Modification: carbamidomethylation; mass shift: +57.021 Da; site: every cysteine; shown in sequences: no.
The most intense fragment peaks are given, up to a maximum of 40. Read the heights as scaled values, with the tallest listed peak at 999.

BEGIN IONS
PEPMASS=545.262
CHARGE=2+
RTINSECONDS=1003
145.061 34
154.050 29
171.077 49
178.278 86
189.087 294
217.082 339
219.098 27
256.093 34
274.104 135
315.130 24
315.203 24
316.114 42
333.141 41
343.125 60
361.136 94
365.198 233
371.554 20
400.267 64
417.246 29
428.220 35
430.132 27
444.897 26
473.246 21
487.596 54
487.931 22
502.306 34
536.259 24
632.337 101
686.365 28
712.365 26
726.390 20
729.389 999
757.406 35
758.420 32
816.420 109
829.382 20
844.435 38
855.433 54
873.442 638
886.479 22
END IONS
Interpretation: SEGSPSQRLE (very strong)
PTMs: none
Elemental formula: C43H72N14O19
Calculated mass: 1088.5098 Da
Share of listed intensity explained: 82%
Bond coverage: 6 of 9
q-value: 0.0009
Protein match: Mitogen-activated protein kinase kinase kinase kinase 4 (MAP4K4, O95819)
Measured neutral mass: 1088.509 Da
Specificity: one end was not made by the enzyme
Residues whose order the peaks leave open: S1-E2, S6-Q7, L9-E10
Annotated peaks: 145.061 (GS internal) | 189.087 (a2) | 217.082 (b2) | 256.093 (b3-H2O) | 274.104 (b3) | 333.141 (a4) | 343.125 (b4-H2O) | 361.136 (b4) | 365.198 (y6^2) | 417.246 (y3) | 428.220 (y8-H2O^2) | 536.259 (precursor-H2O^2) | 632.337 (y5) | 712.365 (y6-NH3) | 729.389 (y6) | 816.420 (y7) | 829.382 (b8) | 855.433 (y8-H2O) | 873.442 (y8)

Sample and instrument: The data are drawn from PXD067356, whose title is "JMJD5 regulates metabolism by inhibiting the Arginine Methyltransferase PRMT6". Species listed for the study: Homo sapiens and Mus musculus. The sample: genotype: JMJD5 catalytically dead mutant. The peptides result from digestion with trypsin. MS instrument: Orbitrap Fusion Lumos | fragmentation: HCD.